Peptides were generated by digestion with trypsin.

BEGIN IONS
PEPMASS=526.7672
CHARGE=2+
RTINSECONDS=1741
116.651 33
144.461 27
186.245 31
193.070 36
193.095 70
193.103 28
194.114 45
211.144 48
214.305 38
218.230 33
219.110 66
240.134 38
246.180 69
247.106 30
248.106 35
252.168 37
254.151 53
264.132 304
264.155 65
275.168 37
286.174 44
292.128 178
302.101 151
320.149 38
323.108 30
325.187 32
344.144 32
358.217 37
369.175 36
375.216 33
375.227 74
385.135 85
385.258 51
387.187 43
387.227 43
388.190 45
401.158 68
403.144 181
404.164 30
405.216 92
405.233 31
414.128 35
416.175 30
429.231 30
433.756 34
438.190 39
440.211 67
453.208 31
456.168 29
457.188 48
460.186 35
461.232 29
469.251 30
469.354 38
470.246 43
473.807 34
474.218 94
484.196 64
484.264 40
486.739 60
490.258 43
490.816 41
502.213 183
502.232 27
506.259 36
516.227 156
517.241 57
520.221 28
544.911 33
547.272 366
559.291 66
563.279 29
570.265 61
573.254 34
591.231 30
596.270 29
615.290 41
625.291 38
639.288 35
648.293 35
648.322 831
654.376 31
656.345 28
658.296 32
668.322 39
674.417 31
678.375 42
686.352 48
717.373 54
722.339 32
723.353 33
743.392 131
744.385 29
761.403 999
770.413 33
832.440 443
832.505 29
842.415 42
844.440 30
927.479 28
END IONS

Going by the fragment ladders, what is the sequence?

The precursor's neutral mass is 1051.520 Da, given m/z 526.7672 and charge 2+.

Starting from water plus a proton (19.018), the y series reads from the C-terminus:
y2 246.180: +227.162 = possibly K + V (order not shown)
y3 375.227: +129.047 = E
y4 490.258: +115.031 = D
y5 547.272: +57.014 = G
y6 648.322: +101.050 = T
y7 761.403: +113.081 = L/I
y8 832.440: +71.037 = A
End of the y ladder to MH+: 220.09 = Y with the terminal +57.02

The b-ion series, read from the N-terminus, with a start of 1.007 (one proton):
b2 292.128: +291.121 = possibly Q + Y (order not shown)
b3 405.216: +113.088 = L/I
b4 506.259: +101.043 = T
b5 563.279: +57.020 = G

What the steps support is (+57.02)-YALTGDE<gap 227.162>; they leave the rest open. Mass does not tell L from I, so L stands for either.

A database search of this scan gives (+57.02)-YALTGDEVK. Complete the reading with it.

227.162 = VK (calculated 227.163)
The peptide's calculated mass is 1051.519 Da.

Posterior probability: 0.85
Ion assignments:
a(1): 193.095
y(2): 246.180
a(2): 264.132
internal ALT: 286.174
b(2): 292.128
internal DEV: 344.144
y(3): 375.227
internal LTGD: 387.187
internal TGDE: 403.144
b(3): 405.216
y(4): 490.258
b(4): 506.259
y(5): 547.272
b(5): 563.279
y(6): 648.322
y(7)-H2O: 743.392
y(7)-NH3: 744.385
y(7): 761.403
y(8): 832.440